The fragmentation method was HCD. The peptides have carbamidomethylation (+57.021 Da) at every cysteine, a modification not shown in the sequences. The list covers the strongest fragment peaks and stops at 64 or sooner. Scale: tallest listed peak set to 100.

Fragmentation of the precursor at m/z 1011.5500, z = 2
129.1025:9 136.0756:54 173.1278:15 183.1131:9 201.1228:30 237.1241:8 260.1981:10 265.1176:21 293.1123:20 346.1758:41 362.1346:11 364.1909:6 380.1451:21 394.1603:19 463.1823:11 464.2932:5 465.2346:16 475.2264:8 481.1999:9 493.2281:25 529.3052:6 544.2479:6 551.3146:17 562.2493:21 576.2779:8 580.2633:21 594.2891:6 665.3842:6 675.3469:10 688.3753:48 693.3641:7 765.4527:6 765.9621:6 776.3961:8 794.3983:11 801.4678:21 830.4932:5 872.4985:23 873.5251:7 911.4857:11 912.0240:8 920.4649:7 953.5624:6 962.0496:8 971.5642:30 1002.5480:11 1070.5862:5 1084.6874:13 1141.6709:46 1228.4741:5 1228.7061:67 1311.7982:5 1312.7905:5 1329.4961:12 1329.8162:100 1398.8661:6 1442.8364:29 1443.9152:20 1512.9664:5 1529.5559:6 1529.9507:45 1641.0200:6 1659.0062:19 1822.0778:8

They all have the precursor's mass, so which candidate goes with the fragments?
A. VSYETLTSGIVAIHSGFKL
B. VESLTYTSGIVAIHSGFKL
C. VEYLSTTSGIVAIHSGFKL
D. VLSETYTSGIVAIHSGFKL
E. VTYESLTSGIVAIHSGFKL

Choice E (VTYESLTSGIVAIHSGFKL). Ion matches (b and y): 13 for A, 11 for B, 11 for C, 11 for D and 18 for E.

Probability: 0.99
Matched peaks:
136.0756,Y immonium
173.1278,a2
183.1131,b2-H2O
201.1228,b2
237.1241,internal-TY-CO
260.1981,y2
265.1176,internal-TY
293.1123,internal-YE
346.1758,b3-H2O
362.1346,internal-YES-H2O
364.1909,b3
380.1451,internal-YES
394.1603,internal-TYE
464.2932,y4
465.2346,a4
475.2264,b4-H2O
493.2281,b4
551.3146,y5
562.2493,b5-H2O
580.2633,b5
665.3842,y13^2
675.3469,b6-H2O
688.3753,y6
765.4527,y15^2
776.3961,b7-H2O
794.3983,b7
801.4678,y7
872.4985,y8
911.4857,y17^2
953.5624,y9-H2O
971.5642,y9
1002.5480,precursor-H2O^2
1141.6709,y11
1228.7061,y12
1442.8364,y14